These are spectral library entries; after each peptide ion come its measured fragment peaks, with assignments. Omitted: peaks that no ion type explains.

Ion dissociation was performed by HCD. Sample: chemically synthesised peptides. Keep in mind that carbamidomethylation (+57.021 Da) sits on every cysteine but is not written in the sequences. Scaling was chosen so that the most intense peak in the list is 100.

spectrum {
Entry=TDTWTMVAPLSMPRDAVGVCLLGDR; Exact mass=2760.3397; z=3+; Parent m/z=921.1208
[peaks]
* peak_mz:159.091, intensity:21, ann:imm(W)
* peak_mz:175.119, intensity:21, ann:y1
* peak_mz:189.085, intensity:6, ann:a2
* peak_mz:217.082, intensity:16, ann:b2
* peak_mz:260.138, intensity:8, ann:internal TW-CO
* peak_mz:288.132, intensity:10, ann:internal TW
* peak_mz:300.118, intensity:12, ann:b3-H2O
* peak_mz:318.130, intensity:17, ann:b3
* peak_mz:486.197, intensity:11, ann:b4-H2O
* peak_mz:504.209, intensity:6, ann:b4
* peak_mz:587.249, intensity:10, ann:b5-H2O
* peak_mz:714.369, intensity:9, ann:y13^2
* peak_mz:718.287, intensity:9, ann:b6-H2O
* peak_mz:823.411, intensity:8, ann:y15^2
* peak_mz:889.453, intensity:5, ann:y8
* peak_mz:928.479, intensity:100, ann:y17^2
* peak_mz:963.999, intensity:98, ann:y18^2
* peak_mz:1013.532, intensity:77, ann:y19^2
* peak_mz:1059.554, intensity:8, ann:y10
* peak_mz:1079.054, intensity:62, ann:y20^2
* peak_mz:1129.583, intensity:72, ann:y21^2
* peak_mz:1174.586, intensity:6, ann:y11
* peak_mz:1222.626, intensity:15, ann:y22^2
}
Confidence in the match: firm, 99%